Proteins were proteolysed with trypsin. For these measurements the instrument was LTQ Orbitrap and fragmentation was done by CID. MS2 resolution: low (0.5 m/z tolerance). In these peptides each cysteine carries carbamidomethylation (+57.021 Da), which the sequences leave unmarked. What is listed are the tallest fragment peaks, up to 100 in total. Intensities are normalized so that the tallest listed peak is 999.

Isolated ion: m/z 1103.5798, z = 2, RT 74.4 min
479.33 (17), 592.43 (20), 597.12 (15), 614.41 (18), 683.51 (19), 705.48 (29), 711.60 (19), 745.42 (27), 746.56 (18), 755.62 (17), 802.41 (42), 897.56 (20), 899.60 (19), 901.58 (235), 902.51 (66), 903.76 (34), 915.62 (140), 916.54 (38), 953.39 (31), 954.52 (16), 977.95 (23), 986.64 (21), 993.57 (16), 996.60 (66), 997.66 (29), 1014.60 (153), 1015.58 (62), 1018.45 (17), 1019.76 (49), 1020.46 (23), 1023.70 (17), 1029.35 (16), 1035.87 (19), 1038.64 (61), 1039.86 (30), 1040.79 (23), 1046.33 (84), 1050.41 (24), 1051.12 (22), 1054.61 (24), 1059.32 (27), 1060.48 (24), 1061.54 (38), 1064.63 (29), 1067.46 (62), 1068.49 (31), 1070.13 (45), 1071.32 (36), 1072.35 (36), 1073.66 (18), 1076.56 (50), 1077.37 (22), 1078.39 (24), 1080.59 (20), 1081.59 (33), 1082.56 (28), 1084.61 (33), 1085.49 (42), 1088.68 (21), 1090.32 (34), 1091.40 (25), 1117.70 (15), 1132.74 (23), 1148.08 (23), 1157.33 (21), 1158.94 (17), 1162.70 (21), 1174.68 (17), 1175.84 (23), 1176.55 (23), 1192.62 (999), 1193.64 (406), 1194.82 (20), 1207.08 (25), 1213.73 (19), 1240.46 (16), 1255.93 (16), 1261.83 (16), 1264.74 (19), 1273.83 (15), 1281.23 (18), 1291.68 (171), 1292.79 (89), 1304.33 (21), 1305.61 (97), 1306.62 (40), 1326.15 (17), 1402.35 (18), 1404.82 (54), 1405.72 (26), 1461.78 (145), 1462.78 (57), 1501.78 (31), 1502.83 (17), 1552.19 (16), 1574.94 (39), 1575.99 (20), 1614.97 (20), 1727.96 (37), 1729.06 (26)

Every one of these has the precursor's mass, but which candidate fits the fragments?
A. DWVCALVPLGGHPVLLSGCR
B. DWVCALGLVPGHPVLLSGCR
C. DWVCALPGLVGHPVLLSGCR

DWVCALGLVPGHPVLLSGCR (B). b and y ions with a match: 17 for A, 23 for B and 18 for C.

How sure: 90%
Peak assignments:
ion	m/z
y5	592.43
y6	705.48
b6	745.42
b7	802.41
b8-H2O	897.56
y8	901.58
y8 isotope	902.51
b8	915.62
b8 isotope	916.54
a9	986.64
b9-H2O	996.60
b9-H2O isotope	997.66
b9	1014.60
b9 isotope	1015.58
y9	1038.64
y19²⁺	1046.33
y11	1192.62
y11 isotope	1193.64
y12	1291.68
y12 isotope	1292.79
b12	1305.61
b12 isotope	1306.62
y13	1404.82
y13 isotope	1405.72
y14	1461.78
y14 isotope	1462.78
b14	1501.78
b14 isotope	1502.83
y15	1574.94
y15 isotope	1575.99
b15	1614.97
b16	1727.96
b16 isotope	1729.06